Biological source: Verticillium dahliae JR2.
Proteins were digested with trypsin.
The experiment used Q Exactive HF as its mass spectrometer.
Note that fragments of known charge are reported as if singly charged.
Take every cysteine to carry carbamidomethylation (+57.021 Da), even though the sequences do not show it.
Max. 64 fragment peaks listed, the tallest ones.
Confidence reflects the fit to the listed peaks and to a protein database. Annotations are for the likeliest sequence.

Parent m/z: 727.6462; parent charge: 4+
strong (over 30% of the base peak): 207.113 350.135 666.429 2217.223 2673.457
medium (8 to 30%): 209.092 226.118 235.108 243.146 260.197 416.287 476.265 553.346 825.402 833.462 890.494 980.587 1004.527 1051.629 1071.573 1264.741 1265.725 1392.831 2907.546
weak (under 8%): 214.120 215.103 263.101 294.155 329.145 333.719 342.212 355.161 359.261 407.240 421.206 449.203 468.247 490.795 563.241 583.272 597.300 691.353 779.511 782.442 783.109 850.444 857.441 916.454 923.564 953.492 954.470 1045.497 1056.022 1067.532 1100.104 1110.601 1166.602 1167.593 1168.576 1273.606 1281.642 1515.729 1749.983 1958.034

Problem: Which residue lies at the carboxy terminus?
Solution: Residue: lysine (K).

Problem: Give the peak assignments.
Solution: 2217.223 y23, 207.113 a2, 350.135 b3, 2673.457 y27, 666.429 y6, 553.346 y5, 980.587 y10, 416.287 y4, 235.108 b2, 226.118 int(PGA), 243.146 int(NK), 1264.741 y14, 1051.629 y11, 1392.831 y15, 2907.546 precursor, 260.197 y2, 407.240 int(LHGV), 421.206 a4, 583.272 int(PGAEID), 355.161 int(PGAE), 1749.983 y18, 333.719 y6²⁺, 923.564 y9, 563.241 b5, 1515.729 b14, 1100.104 y23-H2O²⁺, 468.247 int(PGAEI), 782.442 y24³⁺, 449.203 b4, 215.103 int(DV), 1056.022 b22-H2O²⁺, 263.101 int(FD), 779.511 y7, 916.454 b9, 1045.497 b10, 342.212 int(VNK), 294.155 int(HGV), 850.444 b26³⁺, 1273.606 b12, 214.120 int(VN), 329.145 int(DVN), 359.261 y3, 490.795 y10²⁺

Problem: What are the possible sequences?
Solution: SFDVNKPGAEIDELKGGVAGGSILHGVLK (very strong, 99%)

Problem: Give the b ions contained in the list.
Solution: b2, b3, b4, b5, b9, b10, b12, b14 and b26.

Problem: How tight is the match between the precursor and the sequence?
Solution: By calculation the m/z is 727.6448, which means an error of +1.9 ppm.

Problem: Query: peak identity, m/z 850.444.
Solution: The annotation at m/z 850.444 is b26³⁺, which stands for the first 26 residues (SFDVNKPGAEIDELKGGVAGGSILHG), charge 3+.